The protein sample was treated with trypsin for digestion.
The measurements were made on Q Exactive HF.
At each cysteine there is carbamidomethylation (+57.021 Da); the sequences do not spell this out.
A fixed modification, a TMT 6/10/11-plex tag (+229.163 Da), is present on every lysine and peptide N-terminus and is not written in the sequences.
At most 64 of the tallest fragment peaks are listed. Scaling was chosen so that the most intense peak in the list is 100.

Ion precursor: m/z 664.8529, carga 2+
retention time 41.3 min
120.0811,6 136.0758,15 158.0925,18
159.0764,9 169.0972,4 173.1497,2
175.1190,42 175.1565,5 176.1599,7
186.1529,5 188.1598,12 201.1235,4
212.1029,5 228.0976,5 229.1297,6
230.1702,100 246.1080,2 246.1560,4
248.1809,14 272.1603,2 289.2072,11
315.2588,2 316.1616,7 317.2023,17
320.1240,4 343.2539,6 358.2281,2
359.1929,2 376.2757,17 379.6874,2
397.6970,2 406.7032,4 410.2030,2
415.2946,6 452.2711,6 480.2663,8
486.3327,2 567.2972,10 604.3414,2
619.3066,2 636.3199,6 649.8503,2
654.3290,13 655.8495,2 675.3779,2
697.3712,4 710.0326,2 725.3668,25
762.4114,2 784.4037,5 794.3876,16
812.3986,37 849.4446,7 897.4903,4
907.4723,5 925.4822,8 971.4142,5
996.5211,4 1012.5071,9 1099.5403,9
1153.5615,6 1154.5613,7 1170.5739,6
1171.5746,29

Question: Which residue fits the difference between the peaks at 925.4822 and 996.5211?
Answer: The observed gap, 71.0389, agrees with the residue mass of alanine (A), 71.0371.

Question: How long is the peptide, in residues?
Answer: Number of residues: 11.

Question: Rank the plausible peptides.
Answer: SYSSASLASAR [99%]

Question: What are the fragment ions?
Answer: 136.0758 is immonium Y, 158.0925 is y1-NH3, 159.0764 is int SA, 175.1190 is y1, 201.1235 is int SL, 228.0976 is int SSA-H2O, 229.1297 is y2-NH3, 230.1702 is cleaved tag, 246.1080 is int SSA, 246.1560 is y2, 272.1603 is int ASL, 289.2072 is a1, 316.1616 is y3-NH3, 317.2023 is b1, 359.1929 is int SASL, 452.2711 is a2, 480.2663 is b2, 567.2972 is b3, 604.3414 is y6, 636.3199 is b4-H2O, 654.3290 is b4, 655.8495 is precursor-H2O^2+, 675.3779 is y7, 697.3712 is a5, 725.3668 is b5, 762.4114 is y8, 784.4037 is a6, 794.3876 is b6-H2O, 812.3986 is b6, 849.4446 is y9, 897.4903 is a7, 907.4723 is b7-H2O, 925.4822 is b7, 996.5211 is b8, 1012.5071 is y10